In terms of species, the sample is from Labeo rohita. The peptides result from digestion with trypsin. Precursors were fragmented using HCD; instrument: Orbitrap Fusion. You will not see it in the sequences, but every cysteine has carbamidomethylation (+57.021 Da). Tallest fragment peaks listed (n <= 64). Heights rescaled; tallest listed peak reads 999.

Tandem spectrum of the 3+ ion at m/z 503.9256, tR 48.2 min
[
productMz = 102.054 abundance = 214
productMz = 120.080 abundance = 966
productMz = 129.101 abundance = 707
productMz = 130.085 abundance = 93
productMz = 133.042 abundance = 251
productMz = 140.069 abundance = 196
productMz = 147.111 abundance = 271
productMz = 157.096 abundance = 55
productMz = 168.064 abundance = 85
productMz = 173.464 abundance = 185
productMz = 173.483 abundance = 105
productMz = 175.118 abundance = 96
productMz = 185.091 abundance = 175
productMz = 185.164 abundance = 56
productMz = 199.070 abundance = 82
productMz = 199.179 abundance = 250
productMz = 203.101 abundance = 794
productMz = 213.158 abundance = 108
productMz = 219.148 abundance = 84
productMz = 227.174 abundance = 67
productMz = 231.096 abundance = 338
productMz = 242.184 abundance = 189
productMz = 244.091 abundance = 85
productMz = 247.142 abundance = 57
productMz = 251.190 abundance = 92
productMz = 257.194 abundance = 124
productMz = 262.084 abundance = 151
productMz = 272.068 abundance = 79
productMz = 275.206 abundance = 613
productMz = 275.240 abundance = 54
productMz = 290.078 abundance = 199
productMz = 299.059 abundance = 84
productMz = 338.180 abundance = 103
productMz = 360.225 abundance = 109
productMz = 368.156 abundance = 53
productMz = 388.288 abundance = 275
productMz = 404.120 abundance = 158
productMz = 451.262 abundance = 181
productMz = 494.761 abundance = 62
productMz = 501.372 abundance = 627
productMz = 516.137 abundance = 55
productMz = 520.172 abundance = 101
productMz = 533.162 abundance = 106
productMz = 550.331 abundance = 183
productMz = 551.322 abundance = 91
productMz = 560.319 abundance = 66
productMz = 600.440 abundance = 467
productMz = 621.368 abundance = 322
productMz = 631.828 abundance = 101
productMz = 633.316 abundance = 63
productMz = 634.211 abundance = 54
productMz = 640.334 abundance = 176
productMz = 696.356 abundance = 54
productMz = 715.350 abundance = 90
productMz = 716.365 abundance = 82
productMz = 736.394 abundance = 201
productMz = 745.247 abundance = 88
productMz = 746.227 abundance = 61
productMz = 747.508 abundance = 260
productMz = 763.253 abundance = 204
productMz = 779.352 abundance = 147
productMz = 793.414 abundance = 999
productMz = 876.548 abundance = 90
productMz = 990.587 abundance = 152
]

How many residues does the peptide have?
12 residues long.

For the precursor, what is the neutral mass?
With 1.00728 as the proton mass, (m/z − 1.00728) × 3 = 1508.755 Da.

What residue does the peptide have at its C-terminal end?
It is lysine (K).

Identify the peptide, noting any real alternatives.
TECENEFVLIKK - near certain

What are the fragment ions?
immonium E at 102.054, immonium F at 120.080, y1-H2O at 129.101, y1-NH3 at 130.085, immonium C(cam) at 133.042, y1 at 147.111, VL-CO internal at 185.164, LI-CO internal at 199.179, a2 at 203.101, VL internal at 213.158, FV-CO internal at 219.148, LI internal at 227.174, b2 at 231.096, IK internal at 242.184, EN internal at 244.091, FV internal at 247.142, y4 2+ at 251.190, y2-H2O at 257.194, EC-CO internal at 262.084, EC-H2O internal at 272.068, y2 at 275.206, EC internal at 290.078, FVL internal at 360.225, y3 at 388.288, CEN internal at 404.120, y4 at 501.372, ECEN internal at 533.162, y9 2+ at 560.319, y5 at 600.440, b5 at 634.211, y10 2+ at 640.334, b6-H2O at 745.247, b6-NH3 at 746.227, y6 at 747.508, b6 at 763.253, y7 at 876.548, y8 at 990.587

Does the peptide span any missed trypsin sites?
The count is 1, after K11.

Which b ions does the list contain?
b2, b5 and b6.